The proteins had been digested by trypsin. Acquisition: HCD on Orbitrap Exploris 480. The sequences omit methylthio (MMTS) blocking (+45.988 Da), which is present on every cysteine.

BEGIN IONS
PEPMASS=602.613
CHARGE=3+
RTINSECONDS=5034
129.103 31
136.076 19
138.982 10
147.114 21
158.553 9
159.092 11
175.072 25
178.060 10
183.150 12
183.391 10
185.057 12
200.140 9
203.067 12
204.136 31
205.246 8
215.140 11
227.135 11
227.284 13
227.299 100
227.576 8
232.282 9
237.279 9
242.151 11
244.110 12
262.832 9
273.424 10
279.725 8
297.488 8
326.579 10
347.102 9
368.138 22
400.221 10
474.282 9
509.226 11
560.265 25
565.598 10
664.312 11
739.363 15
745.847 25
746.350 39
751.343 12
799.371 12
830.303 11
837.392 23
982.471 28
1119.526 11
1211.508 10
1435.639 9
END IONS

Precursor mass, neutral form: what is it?
1804.817 Da, found by subtracting 1.00728 from the m/z and multiplying the difference by 3.

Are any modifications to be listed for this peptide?
Nope.

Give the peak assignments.
ion	m/z
y1 +K	147.114
y2 +G	204.136
y7	739.363
y9 +GW	982.471
y10 +H	1119.526
y10++	560.265
y13++ +GWQ	745.847
b2 +DS	203.067
y1-H2O	129.103
y15-NH3++	837.392
b2-H2O	185.057
a2	175.072
GWQH internal	509.226
imm(Y)	136.076
imm(W)	159.092
y13++ isotope	746.350

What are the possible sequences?
  DSLGWQHGWGSDYLGK 99%

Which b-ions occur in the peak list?
b2.

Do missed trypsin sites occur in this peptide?
Count: 0.